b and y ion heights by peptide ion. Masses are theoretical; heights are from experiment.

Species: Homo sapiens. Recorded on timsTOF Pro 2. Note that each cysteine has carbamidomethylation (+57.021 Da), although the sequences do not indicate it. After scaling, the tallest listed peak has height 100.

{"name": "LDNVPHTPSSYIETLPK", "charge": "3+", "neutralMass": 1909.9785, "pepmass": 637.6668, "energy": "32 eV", "mz_values": [229.118,244.166,343.161,357.250,389.198,442.230,458.297,524.757,567.806,587.340,606.288,618.330,676.341,686.859,700.424,727.352,735.385,777.389,777.875,784.920,841.941,863.487,874.442,899.455,950.519,961.474,1037.551,1048.506,1134.604,1211.569,1235.652,1372.711,1554.743], "intensity_values": [25.3,19.2,51.3,9.5,12.3,29.2,18.1,26.2,86.3,60.7,23.4,30.9,8.9,46.8,79.7,26.7,91.4,21.4,3.1,43.5,94.1,19.8,13.6,100.0,36.8,14.5,22.3,37.6,24.5,9.5,15.9,5.6,11.7], "assignment": ["b2","y2","b3","y3","b7++","b4","y4","b10++","y10++","y5","b11++","y11++","b6","y12++","y6","b13++","y13++","b7","b14++","y14++","y15++","y7","b8","y16++","y8","b9","y9","b10","y10","b11","y11","y12","b14"]}

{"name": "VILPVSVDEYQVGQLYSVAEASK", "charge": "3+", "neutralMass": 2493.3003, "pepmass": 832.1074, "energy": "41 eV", "mz_values": [305.182,326.244,423.297,434.225,505.262,522.365,576.798,604.330,609.397,626.333,690.362,691.362,708.465,823.492,836.415,854.425,952.535,967.509,1085.039,1095.568,1115.598,1141.581,1152.589,1243.657,1251.658,1342.725,1379.717,1527.805,1542.780,1640.889], "intensity_values": [40.7,70.6,38.9,33.5,44.3,37.1,46.1,30.3,30.3,33.9,27.6,61.1,31.2,27.1,9.1,100.0,39.8,13.1,33.0,15.4,35.3,33.9,15.8,27.6,29.9,4.1,9.1,4.1,12.2,4.1], "assignment": ["y3","b3","b4","y4","y5","b5","y11++","y6","b6","y12++","y13++","y7","b7","b8","y15++","y8","b9","y9","y20++","y10","b10","y21++","y11","b11","y12","b12","y13","b14","y14","b15"]}

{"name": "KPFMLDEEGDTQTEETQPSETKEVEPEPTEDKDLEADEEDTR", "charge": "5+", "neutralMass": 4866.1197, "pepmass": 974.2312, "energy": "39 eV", "mz_values": [581.758,617.348,696.311,732.375,746.835,861.417,875.877,881.884,990.431,990.460,994.932,1038.957,1162.509,1173.509,1263.556,1440.142,1488.669], "intensity_values": [82.5,38.9,65.9,16.7,48.4,48.4,69.0,63.5,33.3,94.4,100.0,7.1,34.1,50.8,31.7,55.6,16.7], "assignment": ["b10++","b5","b12++","b6","b13++","b7","b15++","y15++","b17++","b8","y17++","b18++","b10","y20++","b11","b25++","b26++"]}

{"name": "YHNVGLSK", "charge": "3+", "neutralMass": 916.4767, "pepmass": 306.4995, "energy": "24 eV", "mz_values": [234.145,301.130,347.229,386.193,404.250,415.172,503.319,514.241,571.262], "intensity_values": [50.0,100.0,27.9,3.7,43.4,32.4,29.5,37.3,34.0], "assignment": ["y2","b2","y3","b7++","y4","b3","y5","b4","b5"]}

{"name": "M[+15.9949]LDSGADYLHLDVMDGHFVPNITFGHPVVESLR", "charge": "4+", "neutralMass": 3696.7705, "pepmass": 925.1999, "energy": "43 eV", "mz_values": [288.203,376.154,468.767,497.277,520.207,591.244,603.346,621.336,706.271,783.425,799.467,832.960,846.866,869.335,875.377,906.494,936.526,982.419,993.548,1061.047,1066.974,1119.478,1140.616,1241.664,1381.633,1496.760,1498.689], "intensity_values": [14.1,87.4,100.0,50.4,76.3,28.9,57.8,71.9,56.3,95.6,69.6,64.5,76.3,42.2,43.0,62.9,39.3,60.0,35.5,43.7,64.5,50.4,62.9,43.0,60.7,25.9,14.8], "assignment": ["y2","b3","y8++","y9++","b5","b6","y5","y11++","b7","y14++","y7","y15++","b15++","b8","b16++","y16++","y8","b9","y9","y19++","b19++","b10","y10","y11","b25++","y26++","b27++"]}

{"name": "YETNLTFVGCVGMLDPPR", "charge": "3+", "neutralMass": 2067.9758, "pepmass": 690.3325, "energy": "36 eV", "mz_values": [272.172,369.224,393.202,394.161,442.737,484.251,508.204,597.336,621.288,722.336,728.376,785.397,869.404,884.466,968.472,1025.494,1101.518,1185.525,1200.586], "intensity_values": [32.3,75.8,34.9,59.9,42.4,25.3,8.2,69.9,34.6,45.7,100.0,58.7,34.9,18.6,26.8,24.5,30.5,29.7,7.1], "assignment": ["y2","y3","y7++","b3","y8++","y4","b4","y5","b5","b6","y6","y7","b7","y8","b8","b9","y10","b10","y11"]}

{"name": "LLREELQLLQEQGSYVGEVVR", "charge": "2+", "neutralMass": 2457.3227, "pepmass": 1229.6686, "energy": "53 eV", "mz_values": [821.452,908.484,995.588,1093.564,1222.606], "intensity_values": [65.8,100.0,12.3,60.3,61.6], "assignment": ["y7","y8","b8","y10","y11"]}

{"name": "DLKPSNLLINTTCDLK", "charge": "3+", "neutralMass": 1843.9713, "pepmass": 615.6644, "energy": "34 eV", "mz_values": [229.118,260.197,328.174,357.213,375.224,384.716,535.254,541.298,636.302,655.341,737.350,768.425,851.393,865.479,881.509,964.477,994.593,1077.561,1108.636,1488.773], "intensity_values": [21.0,27.9,29.2,16.2,23.6,24.4,28.1,15.6,17.8,52.8,49.3,65.8,100.0,18.0,64.7,64.7,2.4,19.1,6.6,11.4], "assignment": ["b2","y2","b6++","b3","y3","b7++","y4","b5","y5","b6","y6","b7","y7","y15++","b8","y8","b9","y9","b10","y13"]}

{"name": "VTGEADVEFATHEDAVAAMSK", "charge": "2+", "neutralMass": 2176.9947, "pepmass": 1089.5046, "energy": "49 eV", "mz_values": [365.185,507.260,573.251,677.365,792.392,801.362,921.435,1058.494,1230.578,1377.647], "intensity_values": [63.0,83.0,100.0,96.0,9.0,97.0,73.0,46.0,35.0,71.0], "assignment": ["y3","y5","b6","y7","y8","b8","y9","y10","y12","y13"]}

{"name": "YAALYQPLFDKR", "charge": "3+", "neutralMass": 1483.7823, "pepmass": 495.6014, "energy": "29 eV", "mz_values": [235.108,303.214,306.145,388.227,418.241,419.229,452.256,533.788,565.309,582.292,625.848,661.367,678.393,710.351,775.446,903.505,1066.568,1067.556], "intensity_values": [68.4,58.1,49.4,39.6,39.1,47.1,66.7,45.4,38.5,49.4,74.1,66.1,29.3,33.9,100.0,41.9,40.2,54.6], "assignment": ["b2","y2","b3","y6++","y3","b4","y7++","y8++","y4","b5","y10++","y11++","y5","b6","y6","y7","y8","b9"]}